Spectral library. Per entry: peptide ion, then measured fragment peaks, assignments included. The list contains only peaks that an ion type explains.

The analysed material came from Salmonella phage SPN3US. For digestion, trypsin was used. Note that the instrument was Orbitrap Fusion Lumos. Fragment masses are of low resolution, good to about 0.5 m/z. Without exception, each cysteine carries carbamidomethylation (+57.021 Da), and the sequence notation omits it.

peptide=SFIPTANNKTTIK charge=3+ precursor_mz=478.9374
[120.19, 60.28] <immonium F>
[147.21, 100.00] <y1>
[207.23, 98.86] <a2>
[235.22, 47.01] <b2>
[260.24, 34.33] <y2>
[348.27, 35.51] <b3>
[352.68, 52.81] <y6^2>
[366.23, 40.36] <b7^2>
[546.28, 32.47] <b5>
[590.32, 21.02] <y5>
[704.35, 20.47] <y6>
[845.38, 27.93] <b8>
Estimated confidence: 99%

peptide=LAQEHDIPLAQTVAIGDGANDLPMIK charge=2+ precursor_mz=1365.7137
[110.22, 11.55] <immonium H>
[129.03, 18.37] <y1-H2O>
[147.17, 8.74] <y1>
[242.22, 5.69] <y2-H2O>
[260.21, 14.04] <y2>
[488.24, 78.71] <y4>
[551.25, 10.94] <a5>
[579.33, 12.70] <b5>
[583.31, 5.91] <y5-H2O>
[601.31, 28.03] <y5>
[676.19, 6.35] <b6-H2O>
[694.28, 100.00] <b6>
[695.33, 49.83] <b6 iso1>
[716.23, 5.91] <y6>
[779.34, 25.63] <a7>
[807.30, 70.36] <b7>
[958.41, 8.44] <y9>
[1017.39, 7.81] <b9>
[1088.40, 6.00] <b10>
[1130.45, 14.47] <y11>
Estimated confidence: 99%

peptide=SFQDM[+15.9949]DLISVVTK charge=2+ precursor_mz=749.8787
[120.14, 14.32] <immonium F>
[129.20, 9.63] <y1-H2O>
[147.17, 16.72] <y1>
[207.18, 100.00] <a2>
[230.22, 7.61] <y2-H2O>
[235.11, 24.08] <b2>
[248.17, 44.90] <y2>
[347.24, 39.45] <y3>
[363.28, 9.34] <b3>
[446.32, 14.09] <y4>
[461.27, 3.72] <b4-NH3>
[478.27, 4.88] <b4>
[515.36, 4.15] <y5-H2O>
[533.39, 57.08] <y5>
[534.31, 5.13] <y5 iso1>
[623.96, 27.59] <y11-H2O^2>
[625.25, 3.49] <b5>
[632.87, 6.64] <y11^2>
[646.44, 35.79] <y6>
[647.47, 3.03] <y6 iso1>
[722.35, 4.35] <b6-H2O>
[740.35, 5.05] <b6>
[759.51, 16.54] <y7>
[835.39, 4.14] <b7-H2O>
[853.41, 3.47] <b7>
[874.57, 21.11] <y8>
[1021.60, 8.85] <y9>
[1136.61, 23.13] <y10>
[1137.50, 4.92] <y10 iso1>
[1247.72, 4.48] <y11-NH3>
[1264.69, 4.17] <y11>
Estimated confidence: 99%

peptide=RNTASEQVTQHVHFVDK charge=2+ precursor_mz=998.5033
[110.09, 39.75] <immonium H>
[129.18, 11.04] <a1 or y1-H2O>
[147.17, 11.13] <y1>
[262.09, 10.82] <y2>
[361.08, 10.00] <y3>
[508.27, 18.74] <y4>
[626.72, 33.86] <b11^2>
[645.32, 26.44] <y5>
[659.19, 12.49] <b6>
[727.38, 25.49] <y6-NH3>
[770.36, 100.00] <b7-NH3>
[771.34, 7.46] <b7-NH3 iso1>
[787.28, 6.84] <b7>
[881.35, 7.30] <y7>
[987.52, 7.54] <b9>
[1115.46, 9.30] <b10>
[1252.57, 9.05] <b11>
[1351.53, 9.13] <b12>
Estimated confidence: 99%

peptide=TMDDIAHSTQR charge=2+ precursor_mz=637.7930
[110.09, 10.88] <immonium H>
[157.05, 62.21] <y1-H2O>
[175.17, 37.72] <y1>
[205.09, 66.21] <a2>
[233.16, 30.54] <b2>
[348.19, 15.84] <b3>
[404.33, 10.50] <y3>
[445.09, 9.74] <b4-H2O>
[463.14, 42.46] <b4>
[464.23, 16.67] <b4 iso1>
[473.23, 14.22] <y4-H2O>
[491.27, 45.31] <y4>
[521.77, 24.90] <y9^2>
[587.40, 11.66] <y10^2>
[628.39, 100.00] <y5>
[629.43, 36.94] <y5 iso1>
[682.34, 8.29] <y6-NH3>
[699.28, 93.46] <y6>
[812.44, 25.88] <y7>
[927.45, 29.39] <y8>
[928.42, 8.24] <y8 iso1>
[1042.39, 56.98] <y9>
Estimated confidence: 99%